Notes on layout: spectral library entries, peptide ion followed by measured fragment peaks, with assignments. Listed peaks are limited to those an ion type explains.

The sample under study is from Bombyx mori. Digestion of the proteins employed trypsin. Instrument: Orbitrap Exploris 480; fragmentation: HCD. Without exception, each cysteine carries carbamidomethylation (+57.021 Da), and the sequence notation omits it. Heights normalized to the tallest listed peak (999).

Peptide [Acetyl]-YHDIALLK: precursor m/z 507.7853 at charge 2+
-----
    (110.072,504) "imm H"
    (129.103,845) "y1-H2O"
    (130.087,709) "y1-NH3"
    (136.076,749) "imm Y"
    (147.113,999) "y1"
    (178.087,420) "a1"
    (260.198,306) "y2"
    (300.157,306) "internal DIA"
    (315.147,83) "a2"
    (325.130,227) "b2-H2O"
    (343.141,114) "b2"
    (405.251,251) "y7++"
    (413.241,156) "internal DIAL"
    (437.217,157) "internal HDIA"
    (440.158,262) "b3-H2O"
    (458.167,105) "b3"
    (498.785,114) "p-H2O++"
    (553.242,213) "b4-H2O"
    (624.280,423) "b5-H2O"
    (642.290,220) "b5"
    (672.432,377) "y6"
    (737.367,151) "b6-H2O"
    (809.489,119) "y7"
-----
Est. probability: 90%

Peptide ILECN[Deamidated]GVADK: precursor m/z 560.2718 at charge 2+
-----
    (129.103,999) "y1-H2O"
    (130.087,307) "y1-NH3"
    (133.043,124) "imm C(cam)"
    (147.113,662) "y1"
    (199.181,776) "a2"
    (227.176,277) "b2"
    (244.132,120) "y2-H2O"
    (315.168,110) "y3-H2O"
    (333.178,195) "y3"
    (489.269,253) "y5"
    (551.273,189) "p-H2O++"
    (604.294,307) "y6"
    (764.324,356) "y7"
    (893.370,449) "y8"
    (1006.458,221) "y9"
-----
Est. probability: 99%

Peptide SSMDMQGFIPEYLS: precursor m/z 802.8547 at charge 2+
-----
    (175.072,80) "b2"
    (201.124,96) "y2-H2O"
    (219.134,279) "y2"
    (288.100,62) "b3-H2O"
    (317.127,41) "internal MQG"
    (318.183,58) "internal GFI"
    (333.156,125) "internal QGF"
    (334.108,99) "internal SMD"
    (340.188,101) "internal IPE"
    (364.188,83) "y3-H2O"
    (375.136,61) "internal DMQ"
    (382.198,75) "y3"
    (390.167,999) "internal PEY"
    (403.125,69) "b4-H2O"
    (421.140,214) "b4"
    (432.155,59) "internal DMQG"
    (464.197,49) "internal MQGF"
    (503.252,354) "internal IPEY"
    (506.173,41) "internal MDMQ"
    (552.179,79) "b5"
    (590.284,129) "y5-H2O"
    (608.295,502) "y5"
    (662.224,56) "b6-H2O"
    (680.237,79) "b6"
    (719.245,62) "b7-H2O"
    (720.236,44) "b7-NH3"
    (721.384,136) "y6"
    (737.258,93) "b7"
    (866.325,158) "b8-H2O"
    (884.330,231) "b8"
    (969.419,41) "a9"
    (979.400,135) "b9-H2O"
    (997.413,213) "b9"
    (1223.508,73) "b11"
-----
Est. probability: 99%